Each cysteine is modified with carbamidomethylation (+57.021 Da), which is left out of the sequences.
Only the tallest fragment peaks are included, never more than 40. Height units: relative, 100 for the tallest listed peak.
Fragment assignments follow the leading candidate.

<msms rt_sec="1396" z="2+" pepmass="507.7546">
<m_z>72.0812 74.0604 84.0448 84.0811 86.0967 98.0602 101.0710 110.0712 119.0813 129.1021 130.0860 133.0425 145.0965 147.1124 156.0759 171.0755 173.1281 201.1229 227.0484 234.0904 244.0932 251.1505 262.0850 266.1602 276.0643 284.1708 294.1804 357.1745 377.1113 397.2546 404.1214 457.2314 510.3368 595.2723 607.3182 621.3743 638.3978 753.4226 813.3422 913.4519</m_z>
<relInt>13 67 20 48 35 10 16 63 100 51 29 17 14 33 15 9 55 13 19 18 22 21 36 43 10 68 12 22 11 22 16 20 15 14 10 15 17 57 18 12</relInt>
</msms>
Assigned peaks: 147.1124 = y1 +K, 284.1708 = y2 +H, 397.2546 = y3 +L, 510.3368 = y4 +L, 638.3978 = y5 +Q, 753.4226 = y6 +D, 913.4519 = y7 +C, 457.2314 = y7 2+, 262.0850 = b2 +TC, 377.1113 = b3 +D, 129.1021 = y1-H2O, 130.0860 = y1-NH3, 266.1602 = y2-H2O, 621.3743 = y5-NH3, 74.0604 = a1, 234.0904 = a2, 244.0932 = int. DQ, 251.1505 = int. LH, 276.0643 = int. CD, 357.1745 = int. DQL, 404.1214 = int. CDQ, 84.0448 = immonium Q-NH3, 84.0811 = immonium K-NH3, 86.0967 = immonium L/I, 101.0710 = immonium Q, 110.0712 = immonium H, 133.0425 = immonium C(cam)
Likeliest peptide: TCDQLLHK [0.99]
Modifications: only the fixed ones; Elemental formula: C42H71N13O14S; Backbone bonds with an ion: 7 of 7; Taxon: Mytilus edulis; Neutral mass: 1013.495 Da

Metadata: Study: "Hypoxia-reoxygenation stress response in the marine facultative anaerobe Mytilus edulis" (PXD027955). Taxonomy: Mytilus edulis. Sample details: material: digestive gland mitochondria; extract: phosphoprotein enrichment; treatment: normoxic control. The digestion used trypsin. MS instrument: Q Exactive.